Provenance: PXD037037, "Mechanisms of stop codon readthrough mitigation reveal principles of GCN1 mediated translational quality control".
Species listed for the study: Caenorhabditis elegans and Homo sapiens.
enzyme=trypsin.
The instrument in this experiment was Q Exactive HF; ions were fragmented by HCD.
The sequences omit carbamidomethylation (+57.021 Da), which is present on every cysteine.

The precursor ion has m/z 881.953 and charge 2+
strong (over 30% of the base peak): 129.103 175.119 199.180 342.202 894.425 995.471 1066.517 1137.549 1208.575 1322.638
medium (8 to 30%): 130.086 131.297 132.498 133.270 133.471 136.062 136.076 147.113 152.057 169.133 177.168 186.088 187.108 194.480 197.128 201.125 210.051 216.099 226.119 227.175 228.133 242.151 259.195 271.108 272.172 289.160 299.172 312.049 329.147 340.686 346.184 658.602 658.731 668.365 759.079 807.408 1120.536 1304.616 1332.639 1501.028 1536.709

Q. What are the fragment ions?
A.
y1: 175.119
int(NA): 186.088
int(SV): 187.108
a2: 199.180
b2: 227.175
y3: 289.160
int(DVN): 329.147
b3: 342.202
y4: 346.184
y9: 807.408
y10: 894.425
y11: 995.471
y12: 1066.517
y13-NH3: 1120.536
y13: 1137.549
y14: 1208.575
y15-H2O: 1304.616
y15: 1322.638
y17: 1536.709

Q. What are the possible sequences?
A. LLDVNAAATSSSTSVGGGR
Confidence in the match: 99%

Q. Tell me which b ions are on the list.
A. b2 and b3.

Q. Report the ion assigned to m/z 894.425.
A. The peak at m/z 894.425 is y10: the last 10 residues (SSSTSVGGGR), charge 1+.

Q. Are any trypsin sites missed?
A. No, none.

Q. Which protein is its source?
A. PH domain-containing protein (CELE_F22G12.5, A0A0K3AR51, Caenorhabditis elegans), residues 340 to 358.